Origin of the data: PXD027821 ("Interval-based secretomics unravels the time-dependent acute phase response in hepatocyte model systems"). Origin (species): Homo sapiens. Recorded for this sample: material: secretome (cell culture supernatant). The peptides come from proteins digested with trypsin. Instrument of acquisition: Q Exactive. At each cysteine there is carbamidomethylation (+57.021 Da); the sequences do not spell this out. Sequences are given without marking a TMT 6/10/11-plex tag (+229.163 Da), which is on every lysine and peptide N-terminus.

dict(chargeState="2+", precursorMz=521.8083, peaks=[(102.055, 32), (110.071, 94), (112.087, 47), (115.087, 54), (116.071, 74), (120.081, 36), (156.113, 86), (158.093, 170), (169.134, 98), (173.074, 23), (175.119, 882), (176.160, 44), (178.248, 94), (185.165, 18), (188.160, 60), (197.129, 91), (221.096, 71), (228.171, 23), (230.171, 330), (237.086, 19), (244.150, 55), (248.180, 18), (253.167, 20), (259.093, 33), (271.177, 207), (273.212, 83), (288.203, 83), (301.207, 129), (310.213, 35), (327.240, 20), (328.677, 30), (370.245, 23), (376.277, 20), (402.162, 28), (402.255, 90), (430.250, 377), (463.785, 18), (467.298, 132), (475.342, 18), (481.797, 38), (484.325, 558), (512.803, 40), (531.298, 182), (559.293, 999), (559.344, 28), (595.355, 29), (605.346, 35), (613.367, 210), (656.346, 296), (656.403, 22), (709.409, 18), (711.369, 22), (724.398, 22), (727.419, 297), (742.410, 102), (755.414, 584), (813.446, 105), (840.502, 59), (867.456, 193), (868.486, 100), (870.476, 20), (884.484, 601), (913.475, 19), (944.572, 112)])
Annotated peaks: imm. E at 102.06; imm. R-NH3 at 112.09; y1-NH3 at 158.09; internal PV-CO at 169.13; y1 at 175.12; internal PV at 197.13; whole tag at 230.17; internal EE at 259.09; y2-NH3 at 271.18; a1 at 273.21; y2 at 288.20; b1 at 301.21; internal PVL at 310.21; y3-NH3 at 370.25; a2 at 402.26; b2 at 430.25; y4-NH3 at 467.30; y4 at 484.33; prec-H2O++ at 512.80; a3 at 531.30; b3 at 559.29; y5-H2O at 595.36; y5 at 613.37; b4 at 656.35; y6-H2O at 724.40; a5 at 727.42; y6 at 742.41; b5 at 755.41
Interpretation: AEEPVLR (confidence 99%)
Chemical formula: C43[13C]4H80N11[15N]O14 | Mass error: -0.1 ppm | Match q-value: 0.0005